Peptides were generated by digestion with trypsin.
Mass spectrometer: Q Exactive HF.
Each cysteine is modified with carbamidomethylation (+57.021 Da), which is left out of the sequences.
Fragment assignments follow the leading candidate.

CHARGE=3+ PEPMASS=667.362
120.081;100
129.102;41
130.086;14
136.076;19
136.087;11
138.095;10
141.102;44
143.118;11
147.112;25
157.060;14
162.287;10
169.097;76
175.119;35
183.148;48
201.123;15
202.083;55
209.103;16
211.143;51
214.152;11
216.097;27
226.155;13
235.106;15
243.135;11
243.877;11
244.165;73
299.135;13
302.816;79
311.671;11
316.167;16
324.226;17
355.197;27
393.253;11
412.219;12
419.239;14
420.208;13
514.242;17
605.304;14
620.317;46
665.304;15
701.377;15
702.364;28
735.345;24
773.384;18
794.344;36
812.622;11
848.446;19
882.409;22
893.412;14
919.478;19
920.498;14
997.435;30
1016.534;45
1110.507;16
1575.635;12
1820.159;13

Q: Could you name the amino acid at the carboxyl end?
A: Lysine, i.e. K.

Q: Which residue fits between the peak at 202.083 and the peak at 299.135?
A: The residue mass of proline (P) is 97.053, which matches the gap of 97.052.

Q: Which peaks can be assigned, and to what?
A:
120.081: imm(F)
129.102: y1-H2O
130.086: y1-NH3
147.112: y1
202.083: b2
226.155: y2-H2O
244.165: y2
299.135: b3
324.226: int(PLL)
355.197: y3-H2O
412.219: b4
701.377: y6
848.446: y7
919.478: y8
1016.534: y9

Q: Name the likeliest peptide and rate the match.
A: SNPLLSTTGLPAFSQIEPK
ID confidence: 0.99
Other possibilities: none
Probable second peptide in the scan: HAPIMDEVLDFDTVMNR, 3+, precursor 668.32. Ions: y1 175.119, b2 209.103, b4 419.239, y5 620.317, b6 665.304, y6 735.345, b7 794.344, y7 882.409, b8 893.412, y8 997.435